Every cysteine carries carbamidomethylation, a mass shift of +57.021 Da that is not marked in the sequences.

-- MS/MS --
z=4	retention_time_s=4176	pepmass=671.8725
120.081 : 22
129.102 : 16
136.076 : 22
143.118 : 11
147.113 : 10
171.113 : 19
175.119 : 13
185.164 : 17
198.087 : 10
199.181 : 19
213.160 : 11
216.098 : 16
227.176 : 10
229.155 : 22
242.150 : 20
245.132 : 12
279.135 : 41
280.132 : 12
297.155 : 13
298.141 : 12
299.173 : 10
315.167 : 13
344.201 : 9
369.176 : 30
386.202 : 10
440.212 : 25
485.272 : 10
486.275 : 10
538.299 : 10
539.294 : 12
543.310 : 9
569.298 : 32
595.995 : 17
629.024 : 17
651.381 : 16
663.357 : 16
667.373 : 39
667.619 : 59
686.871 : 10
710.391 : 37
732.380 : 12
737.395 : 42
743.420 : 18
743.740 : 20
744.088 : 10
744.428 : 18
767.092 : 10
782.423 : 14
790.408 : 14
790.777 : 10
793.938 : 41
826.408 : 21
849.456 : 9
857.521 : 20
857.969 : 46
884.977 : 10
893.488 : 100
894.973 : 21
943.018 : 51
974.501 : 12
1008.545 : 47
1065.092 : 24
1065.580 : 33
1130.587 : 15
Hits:
  QSVAAVLMVAQLTQRPVHICHVAR 99%
Monoisotopic mass: 2683.4527 Da | Precursor mass error: +3.1 ppm | Backbone bonds with an ion: 13 of 23 | From protein: Multifunctional protein CAD (Cad, B2RQC6) | Location: 1594-1617 | Species: Mus musculus
Fragment annotation: y1 (175.119), y11 2+ (686.871), y12 2+ (737.395), y13 2+ (793.938), y14 2+ (857.969), y15 2+ (893.488), y15 3+ (595.995), y16 2+ (943.018), y16 3+ (629.024), y17 2+ (1008.545), y18 2+ (1065.092), y18 3+ (710.391), y19 3+ (743.420), y20 3+ (767.092), y21 3+ (790.777), b2 (216.098), b3 (315.167), b4 (386.202), y8-NH3 (974.501), y14-NH3 2+ (849.456), y15-NH3 2+ (884.977), b2-H2O (198.087), b3-H2O (297.155), b3-NH3 (298.141), b4-NH3 (369.176), b5-NH3 (440.212), b6-H2O (538.299), b7-H2O (651.381), b8-H2O (782.423), precursor-H2O 4+ (667.373), precursor-NH3 4+ (667.619), int. VA-CO (143.118), int. VA (171.113), int. VL-CO (185.164), int. VL (213.160), int. QL (242.150), int. LM (245.132), int. VAQ (299.173), int. VLM (344.201)

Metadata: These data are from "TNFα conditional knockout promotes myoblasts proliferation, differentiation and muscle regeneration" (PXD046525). The specimen is from Mus musculus. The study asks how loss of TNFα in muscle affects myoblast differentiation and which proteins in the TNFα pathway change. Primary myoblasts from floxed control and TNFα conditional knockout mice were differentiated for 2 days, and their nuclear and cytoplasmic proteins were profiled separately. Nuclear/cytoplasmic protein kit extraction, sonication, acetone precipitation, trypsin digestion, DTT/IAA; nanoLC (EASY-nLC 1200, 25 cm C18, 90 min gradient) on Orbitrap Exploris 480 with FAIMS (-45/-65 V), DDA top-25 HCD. Recorded for this sample: material: primary myoblasts; genotype: floxed control (Tnf flox); time: 2 days differentiation; extract: cytoplasmic protein fraction. Proteolysis: trypsin. For these measurements the instrument was Orbitrap Exploris 480 and fragmentation was done by HCD.